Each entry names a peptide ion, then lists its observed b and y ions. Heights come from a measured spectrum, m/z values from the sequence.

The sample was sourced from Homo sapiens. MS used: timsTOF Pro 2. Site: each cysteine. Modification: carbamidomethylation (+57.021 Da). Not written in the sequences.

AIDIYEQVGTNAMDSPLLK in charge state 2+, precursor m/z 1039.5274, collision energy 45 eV
300.1554 / 10000 "b3",
413.2395 / 4741 "b4",
470.3337 / 3535 "y4",
557.3657 / 1207 "y5",
576.3028 / 6553 "b5",
672.3926 / 3276 "y6",
705.3454 / 4224 "b6",
803.4332 / 3706 "y7",
833.4040 / 862 "b7",
874.4703 / 2844 "y8",
932.4724 / 3879 "b8",
988.5132 / 4138 "y9",
989.4938 / 4053 "b9",
1089.5609 / 2156 "y10",
1090.5415 / 3103 "b10",
1146.5823 / 9482 "y11",
1245.6508 / 4656 "y12",
1275.6216 / 3103 "b12",
1373.7094 / 3535 "y13",
1502.7520 / 1379 "y14",
1665.8153 / 3965 "y15"

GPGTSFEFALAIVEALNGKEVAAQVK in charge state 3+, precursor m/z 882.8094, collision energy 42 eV
212.1030 / 5166 "b3",
246.1812 / 6748 "y2",
313.1506 / 4084 "b4",
374.2398 / 1917 "y3",
400.1827 / 6167 "b5",
445.2769 / 4333 "y4",
465.2744 / 3833 "y9 2+",
516.3140 / 4167 "y5",
522.2958 / 1000 "y10 2+",
547.2511 / 917 "b6",
578.8379 / 7002 "y11 2+",
614.3564 / 7915 "y12 2+",
615.3824 / 4333 "y6",
676.2937 / 2333 "b7",
678.8777 / 10000 "y13 2+",
728.4119 / 4250 "y14 2+",
744.4250 / 6499 "y7",
784.9540 / 833 "y15 2+",
820.4725 / 1250 "y16 2+",
823.3621 / 3083 "b8",
872.5200 / 1833 "y8",
877.0145 / 2417 "y17 2+",
894.3992 / 2917 "b9",
912.5331 / 5083 "y18 2+",
929.5414 / 833 "y9",
986.0673 / 8081 "y19 2+",
1007.4833 / 4084 "b10",
1043.5844 / 4167 "y10",
1050.5886 / 2834 "y20 2+",
1066.0571 / 1833 "b21 2+",
1078.5204 / 833 "b11",
1124.1228 / 5415 "y21 2+",
1156.6685 / 6831 "y11",
1167.6388 / 5000 "y22 2+",
1191.6045 / 2834 "b12",
1201.1235 / 917 "b24 2+",
1218.1627 / 1666 "y23 2+",
1227.7056 / 5581 "y12",
1246.6733 / 8501 "y24 2+",
1356.7482 / 5498 "y13",
1419.7155 / 1250 "b14",
1455.8165 / 833 "y14",
1568.9006 / 2250 "y15",
1639.9377 / 3999 "y16"

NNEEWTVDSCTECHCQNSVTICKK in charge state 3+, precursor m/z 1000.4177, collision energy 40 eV
487.1783 / 5190 "b4",
619.3050 / 5190 "y10 2+",
748.4386 / 4937 "y6",
949.5135 / 10000 "y8",
962.9103 / 6201 "y15 2+",
988.4007 / 3037 "b8",
1006.4263 / 1646 "y16 2+",
1063.9397 / 4304 "y17 2+",
1113.4740 / 4558 "y18 2+",
1163.9978 / 4050 "y19 2+",
1257.0375 / 1393 "y20 2+",
1321.5587 / 3672 "y21 2+",
1386.0801 / 3037 "y22 2+",
1443.1016 / 4431 "y23 2+"

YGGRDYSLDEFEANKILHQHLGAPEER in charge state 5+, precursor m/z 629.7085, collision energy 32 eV
304.1616 / 3381 "y2",
433.2041 / 5439 "y3",
434.2146 / 3677 "b4",
456.7141 / 8384 "b8 2+",
514.2276 / 1471 "b9 2+",
530.2569 / 6616 "y4",
549.2416 / 1471 "b5",
601.2940 / 1471 "y5",
643.8336 / 1471 "y11 2+",
658.3155 / 7354 "y6",
712.3049 / 6470 "b6",
771.3995 / 8823 "y7",
799.3369 / 10000 "b7",
908.4584 / 3235 "y8",
912.4210 / 7500 "b8",
921.4845 / 9561 "y16 2+",
1156.4906 / 3088 "b10",
1173.5955 / 5439 "y20 2+",
1286.6600 / 2059 "y11"

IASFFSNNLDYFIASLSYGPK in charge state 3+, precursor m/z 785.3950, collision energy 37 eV
301.1870 / 833 "y3",
464.2504 / 4167 "y4",
551.2824 / 1061 "y5",
653.3293 / 3181 "b6",
664.3665 / 3408 "y6",
751.3985 / 3865 "y7",
822.4356 / 10000 "y8",
851.4278 / 1895 "y15 2+",
881.4152 / 833 "b8",
935.5197 / 2046 "y9",
1082.5880 / 1895 "y10",
1109.5262 / 4092 "b10",
1245.6514 / 757 "y11",
1272.5895 / 3711 "b11",
1360.6783 / 1666 "y12",
1419.6580 / 757 "b12",
1473.7625 / 3789 "y13"